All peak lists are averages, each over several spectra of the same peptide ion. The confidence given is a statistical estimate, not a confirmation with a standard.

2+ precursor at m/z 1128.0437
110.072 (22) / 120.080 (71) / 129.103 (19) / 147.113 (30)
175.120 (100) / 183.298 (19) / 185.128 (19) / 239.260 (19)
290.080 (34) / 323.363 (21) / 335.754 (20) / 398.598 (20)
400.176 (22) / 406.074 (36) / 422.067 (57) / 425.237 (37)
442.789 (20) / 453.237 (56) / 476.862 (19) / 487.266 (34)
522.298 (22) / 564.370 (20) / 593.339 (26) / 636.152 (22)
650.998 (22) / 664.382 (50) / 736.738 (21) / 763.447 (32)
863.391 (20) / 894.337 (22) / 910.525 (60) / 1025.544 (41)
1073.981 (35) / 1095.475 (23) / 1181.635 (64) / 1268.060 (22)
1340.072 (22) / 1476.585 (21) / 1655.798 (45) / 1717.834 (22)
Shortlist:
1. Q[Gln->pyro-Glu]DLIFGC[Carbamidomethyl]EQGVDFVAASFIR (confidence 0.99)
Modified residues: cyclisation to pyroglutamate on Q1 and carbamidomethylation on C7
Chemical formula: C102H151N25O31S
Theoretical neutral mass: 2254.0729 Da
Bond coverage: 10 of 19
Matched peaks:
110.072 (22) n/a / 120.080 (71) immonium F / 129.103 (19) n/a / 147.113 (30) n/a
175.120 (100) y1 / 183.298 (19) n/a / 185.128 (19) n/a / 239.260 (19) n/a
290.080 (34) int(C[Carbamidomethyl]E) / 323.363 (21) n/a / 335.754 (20) n/a / 398.598 (20) n/a
400.176 (22) n/a / 406.074 (36) n/a / 422.067 (57) n/a / 425.237 (37) a4
442.789 (20) n/a / 453.237 (56) b4 / 476.862 (19) n/a / 487.266 (34) n/a
522.298 (22) y4 / 564.370 (20) n/a / 593.339 (26) y5 / 636.152 (22) n/a
650.998 (22) n/a / 664.382 (50) y6 / 736.738 (21) n/a / 763.447 (32) y7
863.391 (20) n/a / 894.337 (22) n/a / 910.525 (60) y8 / 1025.544 (41) y9
1073.981 (35) n/a / 1095.475 (23) n/a / 1181.635 (64) y11 / 1268.060 (22) n/a
1340.072 (22) n/a / 1476.585 (21) n/a / 1655.798 (45) y15 / 1717.834 (22) n/a

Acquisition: The analysed material came from Escherichia coli. Peptides were fragmented with HCD.